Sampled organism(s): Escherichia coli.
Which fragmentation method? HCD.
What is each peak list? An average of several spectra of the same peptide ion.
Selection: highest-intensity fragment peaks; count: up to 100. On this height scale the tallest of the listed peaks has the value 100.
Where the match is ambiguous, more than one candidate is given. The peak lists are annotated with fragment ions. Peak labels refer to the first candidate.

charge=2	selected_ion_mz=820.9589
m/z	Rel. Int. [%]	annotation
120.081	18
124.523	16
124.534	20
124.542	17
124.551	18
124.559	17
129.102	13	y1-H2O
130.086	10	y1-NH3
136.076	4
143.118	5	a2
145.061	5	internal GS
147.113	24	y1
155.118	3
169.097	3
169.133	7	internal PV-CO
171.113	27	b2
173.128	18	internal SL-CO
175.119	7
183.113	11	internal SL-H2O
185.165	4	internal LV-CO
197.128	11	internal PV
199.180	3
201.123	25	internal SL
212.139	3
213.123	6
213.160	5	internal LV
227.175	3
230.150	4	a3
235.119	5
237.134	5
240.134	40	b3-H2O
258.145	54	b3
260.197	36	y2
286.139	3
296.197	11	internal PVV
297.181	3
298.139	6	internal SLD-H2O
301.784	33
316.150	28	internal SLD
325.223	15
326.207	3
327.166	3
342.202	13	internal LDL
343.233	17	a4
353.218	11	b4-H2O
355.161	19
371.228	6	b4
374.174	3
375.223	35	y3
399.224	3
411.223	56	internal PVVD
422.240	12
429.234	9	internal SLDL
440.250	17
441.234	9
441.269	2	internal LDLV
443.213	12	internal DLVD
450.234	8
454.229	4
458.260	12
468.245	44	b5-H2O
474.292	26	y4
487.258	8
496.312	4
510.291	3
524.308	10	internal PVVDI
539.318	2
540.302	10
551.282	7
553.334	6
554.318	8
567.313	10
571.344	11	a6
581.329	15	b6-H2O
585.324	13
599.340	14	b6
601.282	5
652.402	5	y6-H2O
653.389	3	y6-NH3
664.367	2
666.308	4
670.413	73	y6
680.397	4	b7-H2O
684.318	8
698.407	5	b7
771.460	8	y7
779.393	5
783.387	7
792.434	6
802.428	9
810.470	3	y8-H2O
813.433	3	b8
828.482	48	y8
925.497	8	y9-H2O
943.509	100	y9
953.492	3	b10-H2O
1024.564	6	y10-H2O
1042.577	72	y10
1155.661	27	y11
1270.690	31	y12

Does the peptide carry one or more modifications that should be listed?
No.

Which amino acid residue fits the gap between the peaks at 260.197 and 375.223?
For a gap of 115.026, the match is aspartate (D), with residue mass 115.027.

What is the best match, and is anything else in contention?
LGSLDLVDGTPVVDIK, probability 99%